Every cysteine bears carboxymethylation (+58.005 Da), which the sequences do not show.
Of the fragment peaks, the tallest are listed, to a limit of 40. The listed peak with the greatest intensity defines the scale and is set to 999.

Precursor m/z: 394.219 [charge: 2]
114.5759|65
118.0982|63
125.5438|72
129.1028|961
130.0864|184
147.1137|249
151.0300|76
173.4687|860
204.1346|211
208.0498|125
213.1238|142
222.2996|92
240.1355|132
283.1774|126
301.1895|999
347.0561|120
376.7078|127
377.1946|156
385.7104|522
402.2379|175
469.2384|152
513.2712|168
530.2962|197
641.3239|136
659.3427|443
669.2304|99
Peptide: KEQTPGK
ID confidence: 0.99
Molecular formula: C33H58N10O12
Cleavages seen: 6 of 6
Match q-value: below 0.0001
Neutral mass: 786.423 Da
Order not shown by the fragments: none
Identified fragments: 147.1137 -> y1 +K; 204.1346 -> y2 +G; 301.1895 -> y3 +P; 402.2379 -> y4 +T; 530.2962 -> y5 +Q; 659.3427 -> y6 +E; 641.3239 -> b6; 129.1028 -> y1-H2O; 130.0864 -> y1-NH3; 283.1774 -> y3-H2O; 513.2712 -> y5-NH3; 240.1355 -> b2-H2O; 469.2384 -> b4-H2O; 385.7104 -> parent-NH3^2+

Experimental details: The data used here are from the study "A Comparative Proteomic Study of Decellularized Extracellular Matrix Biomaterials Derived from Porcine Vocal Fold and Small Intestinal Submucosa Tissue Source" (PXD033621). Organism of origin: Sus scrofa. The proteins were cleaved with trypsin. Data were collected on Orbitrap Fusion.